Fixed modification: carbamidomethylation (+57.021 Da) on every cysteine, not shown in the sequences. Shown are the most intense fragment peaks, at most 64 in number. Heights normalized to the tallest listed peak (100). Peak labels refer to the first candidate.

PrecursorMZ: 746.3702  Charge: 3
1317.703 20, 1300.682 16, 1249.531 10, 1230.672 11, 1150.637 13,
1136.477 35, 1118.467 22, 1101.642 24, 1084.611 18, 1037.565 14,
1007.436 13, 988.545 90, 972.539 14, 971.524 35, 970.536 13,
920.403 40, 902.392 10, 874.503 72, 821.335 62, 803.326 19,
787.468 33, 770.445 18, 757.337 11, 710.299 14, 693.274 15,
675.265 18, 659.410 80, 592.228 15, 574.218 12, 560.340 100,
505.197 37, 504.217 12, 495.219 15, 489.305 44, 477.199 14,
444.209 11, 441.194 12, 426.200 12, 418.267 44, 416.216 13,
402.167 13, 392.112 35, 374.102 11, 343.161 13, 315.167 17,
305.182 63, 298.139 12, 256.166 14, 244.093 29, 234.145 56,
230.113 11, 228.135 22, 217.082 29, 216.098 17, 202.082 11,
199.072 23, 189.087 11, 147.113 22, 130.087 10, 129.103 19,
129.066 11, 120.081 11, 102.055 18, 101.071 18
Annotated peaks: 147.113: y_1 +K; 234.145: y_2 +S; 305.182: y_3 +A; 418.267: y_4 +L; 489.305: y_5 +A; 560.340: y_6 +A; 659.410: y_7 +V; 787.468: y_8 +Q; 874.503: y_9 +S; 988.545: y_10 +N; 1230.672: y_12 +EL; 1317.703: y_13 +S; 392.112: b_3 +M[Oxidation]N[Deamidated]E; 505.197: b_4 +I; 592.228: b_5 +S; 693.274: b_6 +T; 821.335: b_7 +Q; 920.403: b_8 +V; 1007.436: b_9 +S; 1136.477: b_10 +E; 129.103: y_1-H2O; 130.087: y_1-NH3; 770.445: y_8-NH3; 970.536: y_10-H2O; 971.524: y_10-NH3; 1084.611: y_11-NH3; 1300.682: y_13-NH3; 199.072: b_2-CH4SO; 374.102: b_3-H2O; 574.218: b_5-H2O; 675.265: b_6-H2O; 757.337: b_7-CH4SO; 803.326: b_7-H2O; 902.392: b_8-H2O; 1118.467: b_10-H2O; 477.199: a_4; 189.087: int(ST); 202.082: int(NS); 216.098: int(SQ); 217.082: int(SE); 228.135: int(QV); 230.113: int(TQ); 256.166: int(AAL); 315.167: int(QVS); 416.216: int(STQV); 444.209: int(QVSE); 101.071: imm(Q); 102.055: imm(E)
Candidate: M[Oxidation]N[Deamidated]EISTQVSELNSQVAALASK - 98%
Elemental formula: C92H157N25O37S; Monoisotopic mass: 2236.0893 Da; Precursor error: -0.2 ppm; Share of listed intensity explained: 85%; Bond coverage: 18 of 20; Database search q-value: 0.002; Protein: Major outer membrane lipoprotein Lpp (lpp, Q9KNA6); Protein positions: 68-88; Protein's organism: Vibrio cholerae; Observed mass: 2236.089 Da; Order taken from the database: M1-E3

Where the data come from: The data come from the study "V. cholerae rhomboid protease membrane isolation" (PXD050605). Organism: Vibrio cholerae O1 biovar El Tor str. N16961. Recorded for this sample: strain: N16961; material: membrane fraction; fraction: gel band 10. Enzyme used for proteolysis: trypsin. Instrument used: Orbitrap Fusion Lumos.